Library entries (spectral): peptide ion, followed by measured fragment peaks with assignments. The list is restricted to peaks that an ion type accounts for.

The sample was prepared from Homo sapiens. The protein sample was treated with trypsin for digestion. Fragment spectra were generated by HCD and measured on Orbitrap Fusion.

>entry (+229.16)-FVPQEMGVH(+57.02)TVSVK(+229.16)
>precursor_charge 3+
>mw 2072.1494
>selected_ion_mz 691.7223
m/e	I	assignment
120.081	8	imm. F
230.169	100	intact tag
349.244	15	a1+
355.159	8	internal PQE
376.275	52	y1+
377.234	40	b1+
448.314	12	a2+
476.305	37	b2+
478.786	13	y6++
556.836	15	y8++
562.374	17	y3+
622.355	14	y9++
656.336	18	b9++
661.441	10	y4+
762.489	8	y5+
799.430	36	y12++
830.460	10	b5+
956.570	10	y6+
1112.652	9	y8+
Reliability: 90%

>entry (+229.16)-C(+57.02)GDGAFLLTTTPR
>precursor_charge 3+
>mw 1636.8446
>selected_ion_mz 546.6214
m/e	I	assignment
120.080	100	imm. F
158.092	4	y1-NH3+
175.120	11	y1+
185.092	6	internal TT-H2O
199.180	6	internal LL-CO
203.101	3	internal TT
215.139	3	internal LT
227.176	3	internal LL
230.170	18	intact tag
255.145	32	y2-NH3+
272.173	12	y2+
362.207	3	a1+
373.218	8	y3+
390.200	4	b1+
456.250	2	y4-H2O+
562.247	20	b3+
575.312	54	y5+
619.268	37	b4+
662.311	31	a5+
670.386	8	y6-H2O+
688.397	38	y6+
690.304	96	b5+
783.477	5	y7-H2O+
801.481	11	y7+
809.380	25	a6+
837.374	66	b6+
922.463	5	a7+
950.461	19	b7+
Reliability: 99%

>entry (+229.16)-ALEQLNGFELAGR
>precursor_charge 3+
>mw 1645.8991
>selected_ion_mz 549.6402
m/e	I	assignment
120.080	51	imm. F
158.092	11	y1-NH3+
172.071	8	internal NG
175.119	17	y1+
177.102	10	internal GF-CO
205.097	6	internal GF
215.114	12	y2-NH3+
215.137	7	internal LE-CO
225.121	4	internal LE-H2O
230.169	15	intact tag
232.140	18	y2+
243.135	3	internal LE
249.123	7	internal FE-CO
273.210	5	a1+
277.118	7	internal FE
286.150	12	y3-NH3+
301.206	29	b1+
303.177	27	y3+
319.141	7	internal NGF
334.139	5	internal GFE
386.295	8	a2+
390.201	5	internal FEL
399.236	4	y4-NH3+
414.290	64	b2+
416.261	39	y4+
515.339	12	a3+
527.293	13	y5-H2O+
543.333	100	b3+
545.303	41	y5+
643.397	18	a4+
671.390	86	b4+
692.369	14	y6+
749.395	34	y7+
767.448	3	b5-NH3+
784.471	8	b5+
846.401	16	y8-NH3+
863.434	30	y8+
976.520	6	y9+
Reliability: 99%

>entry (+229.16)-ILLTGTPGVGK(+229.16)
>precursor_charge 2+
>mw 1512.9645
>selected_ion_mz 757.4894
m/e	I	assignment
230.170	100	intact tag
315.258	31	a1+
343.253	51	b1+
376.275	19	y1+
428.341	5	a2+
433.296	23	y2+
456.337	46	b2+
532.371	6	y3+
541.425	4	a3+
569.422	27	b3+
589.386	6	y4+
670.468	15	b4+
686.438	78	y5+
709.480	2	b5-H2O+
727.492	11	b5+
748.484	4	p-H2O++
787.486	7	y6+
810.527	3	b6-H2O+
828.538	17	b6+
844.509	15	y7+
927.542	3	y8-H2O+
945.557	22	y8+
982.622	3	b8+
1058.640	13	y9+
1081.683	4	b9+
1153.715	3	y10-H2O+
1171.722	13	y10+
Reliability: 99%